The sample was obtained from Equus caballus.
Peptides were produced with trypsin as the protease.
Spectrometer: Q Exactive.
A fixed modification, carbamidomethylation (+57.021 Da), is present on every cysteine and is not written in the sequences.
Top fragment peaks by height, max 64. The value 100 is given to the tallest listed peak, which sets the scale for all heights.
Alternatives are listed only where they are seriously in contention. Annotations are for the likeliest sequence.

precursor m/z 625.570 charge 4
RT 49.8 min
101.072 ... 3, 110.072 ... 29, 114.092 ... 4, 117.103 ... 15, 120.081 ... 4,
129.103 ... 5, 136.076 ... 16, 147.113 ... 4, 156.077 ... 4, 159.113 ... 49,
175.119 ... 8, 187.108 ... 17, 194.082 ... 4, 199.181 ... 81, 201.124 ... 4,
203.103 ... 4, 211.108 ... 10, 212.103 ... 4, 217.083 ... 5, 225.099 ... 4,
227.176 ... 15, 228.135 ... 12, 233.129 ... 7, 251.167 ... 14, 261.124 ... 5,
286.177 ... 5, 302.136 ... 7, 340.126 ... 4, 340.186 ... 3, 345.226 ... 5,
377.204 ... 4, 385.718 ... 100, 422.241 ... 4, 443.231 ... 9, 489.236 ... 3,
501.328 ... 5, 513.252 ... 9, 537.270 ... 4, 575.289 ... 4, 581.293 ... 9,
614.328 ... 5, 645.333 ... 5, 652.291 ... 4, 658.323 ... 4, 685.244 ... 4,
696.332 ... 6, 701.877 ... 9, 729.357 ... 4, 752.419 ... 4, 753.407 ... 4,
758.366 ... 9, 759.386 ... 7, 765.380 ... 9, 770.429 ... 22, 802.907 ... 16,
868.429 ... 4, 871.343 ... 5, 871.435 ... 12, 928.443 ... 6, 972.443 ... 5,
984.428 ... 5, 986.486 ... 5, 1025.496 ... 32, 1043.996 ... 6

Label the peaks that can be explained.
385.718	y7++
199.181	a2
159.113	internal SV-CO
110.072	imm H
770.429	y7
187.108	internal SV
136.076	imm Y
802.907	y14++
227.176	b2
251.167	y4++
871.435	y15++
581.293	y15+++
443.231	y8++
758.366	y20+++
701.877	y12++
175.119	y1
759.386	y13++
302.136	internal SVD
1043.996	y18++
696.332	y18+++
217.083	internal DT
345.226	y3
986.486	y17++
645.333	y11++
501.328	y4
340.126	internal HSD
753.407	y7-NH3
201.124	internal IS
225.099	internal HS
377.204	y7-NH3++
752.419	y7-H2O
729.357	y19+++
868.429	y8-NH3
101.072	imm Q

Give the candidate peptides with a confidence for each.
LISVDTEHSDIYLQN[Deamidated]GPDRIGR [confident, 99%]